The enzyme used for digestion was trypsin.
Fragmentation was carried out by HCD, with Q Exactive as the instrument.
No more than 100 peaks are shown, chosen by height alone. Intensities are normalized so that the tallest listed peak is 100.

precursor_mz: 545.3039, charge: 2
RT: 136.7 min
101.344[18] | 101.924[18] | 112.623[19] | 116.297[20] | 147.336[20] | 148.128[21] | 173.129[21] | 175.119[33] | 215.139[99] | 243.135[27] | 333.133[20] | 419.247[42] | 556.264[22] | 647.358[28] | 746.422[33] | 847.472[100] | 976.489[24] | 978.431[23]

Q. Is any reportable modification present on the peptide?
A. None.

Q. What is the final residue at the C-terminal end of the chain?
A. Arginine [R].

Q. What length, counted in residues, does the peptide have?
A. 9 amino acid residues.

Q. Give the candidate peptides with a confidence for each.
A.
1. LETVLDMLR (confidence 99%)

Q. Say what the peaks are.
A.
  175.119 y1
  215.139 a2
  243.135 b2
  419.247 y3
  647.358 y5
  746.422 y6
  847.472 y7

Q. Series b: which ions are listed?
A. b2.

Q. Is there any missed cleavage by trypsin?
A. No, none.

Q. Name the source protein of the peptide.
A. Adenylate kinase isoenzyme 1 (AK1, P00568), residues 69 to 77.

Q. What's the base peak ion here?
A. Ion y7 is the peak at m/z 847.472: the last 7 residues (TVLDMLR), charge 1+.